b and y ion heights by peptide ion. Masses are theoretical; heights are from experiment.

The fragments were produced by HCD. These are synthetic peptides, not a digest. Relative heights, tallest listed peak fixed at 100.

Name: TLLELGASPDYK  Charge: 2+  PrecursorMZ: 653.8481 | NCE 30
(147.113, 4) = y1
(215.139, 100) = b2
(310.176, 23) = y2
(328.223, 24) = b3
(425.203, 1) = y3
(425.719, 3) = y8^2
(457.266, 25) = b4
(522.256, 37) = y4
(546.782, 2) = y10^2
(570.350, 3) = b5
(609.288, 21) = y5
(627.371, 1) = b6
(680.325, 13) = y6
(737.346, 94) = y7
(850.430, 65) = y8
(979.473, 46) = y9
(1092.557, 45) = y10

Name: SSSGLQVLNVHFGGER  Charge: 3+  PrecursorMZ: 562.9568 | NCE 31
(175.071, 43) = b2
(175.119, 36) = y1
(319.125, 8) = b4
(351.670, 33) = y6^2
(361.183, 4) = y3
(401.204, 13) = y7^2
(418.204, 41) = y4
(432.209, 12) = b5
(514.767, 88) = y9^2
(560.267, 4) = b6
(564.301, 100) = y10^2
(565.273, 79) = y5
(628.331, 61) = y11^2
(659.336, 4) = b7
(684.873, 20) = y12^2
(702.332, 95) = y6
(713.383, 33) = y13^2
(756.900, 44) = y14^2
(800.416, 5) = y15^2
(801.400, 34) = y7
(915.443, 73) = y8
(1028.527, 83) = y9
(1127.596, 31) = y10
(1255.654, 6) = y11

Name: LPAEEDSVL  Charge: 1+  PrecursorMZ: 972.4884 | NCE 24
(211.144, 3) = b2
(231.170, 1) = y2
(282.181, 2) = b3
(318.202, 1) = y3
(411.224, 12) = b4
(540.266, 18) = b5
(562.272, 1) = y5
(655.293, 32) = b6
(691.314, 4) = y6
(742.325, 30) = b7
(762.352, 1) = y7
(841.394, 100) = b8
(859.404, 14) = y8

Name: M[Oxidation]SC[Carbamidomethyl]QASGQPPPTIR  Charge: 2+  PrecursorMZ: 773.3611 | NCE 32
(175.119, 15) = y1
(235.075, 4) = b2
(288.203, 2) = y2
(395.105, 11) = b3
(486.303, 6) = y4
(523.164, 5) = b4
(583.356, 14) = y5
(594.201, 7) = b5
(680.409, 100) = y6
(808.468, 4) = y7
(865.489, 18) = y8
(866.313, 4) = b8
(952.521, 27) = y9
(1023.558, 23) = y10
(1151.617, 9) = y11
(1311.647, 2) = y12

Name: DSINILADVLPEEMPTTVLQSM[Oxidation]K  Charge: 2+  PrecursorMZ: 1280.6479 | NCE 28
(294.148, 4) = y2
(381.180, 11) = y3
(430.193, 23) = b4
(509.239, 11) = y4
(543.277, 33) = b5
(622.323, 23) = y5
(656.361, 23) = b6
(721.391, 8) = y6
(727.398, 19) = b7
(810.405, 7) = y14^2
(842.425, 24) = b8
(923.487, 23) = y8
(941.494, 64) = b9
(1020.539, 32) = y9
(1054.578, 24) = b10
(1151.580, 10) = y10
(1280.673, 6) = b12
(1409.665, 6) = y12
(1506.718, 100) = y13
(1619.802, 23) = y14
(1833.897, 4) = y16

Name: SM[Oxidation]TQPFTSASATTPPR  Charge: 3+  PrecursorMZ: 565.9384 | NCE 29
(175.119, 8) = y1
(185.116, 6) = y3^2
(235.075, 100) = b2
(272.172, 9) = y2
(286.164, 3) = y5^2
(336.122, 25) = b3
(369.224, 81) = y3
(464.181, 48) = b4
(470.272, 50) = y4
(561.234, 11) = b5
(571.320, 97) = y5
(616.817, 14) = y12^2
(642.357, 33) = y6
(708.302, 13) = b6
(729.389, 54) = y7
(800.426, 14) = y8
(809.350, 10) = b7
(887.458, 13) = y9
(896.382, 4) = b8
(967.419, 6) = b9
(988.506, 13) = y10
(1054.451, 3) = b10
(1232.627, 5) = y12

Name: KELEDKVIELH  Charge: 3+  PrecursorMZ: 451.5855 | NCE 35
(156.077, 100) = y1
(256.147, 1) = y4^2
(258.145, 4) = b2
(269.161, 36) = y2
(305.682, 2) = y5^2
(369.729, 4) = y6^2
(371.229, 5) = b3
(398.203, 18) = y3
(421.735, 2) = b7^2
(427.243, 3) = y7^2
(478.277, 1) = b8^2
(491.764, 2) = y8^2
(500.271, 4) = b4
(511.287, 37) = y4
(542.798, 1) = b9^2
(548.306, 5) = y9^2
(610.356, 13) = y5
(612.827, 3) = y10^2
(615.298, 12) = b5
(738.451, 2) = y6
(743.393, 9) = b6
(842.462, 1) = b7
(853.478, 2) = y7
(982.520, 1) = y8
(1084.589, 1) = b9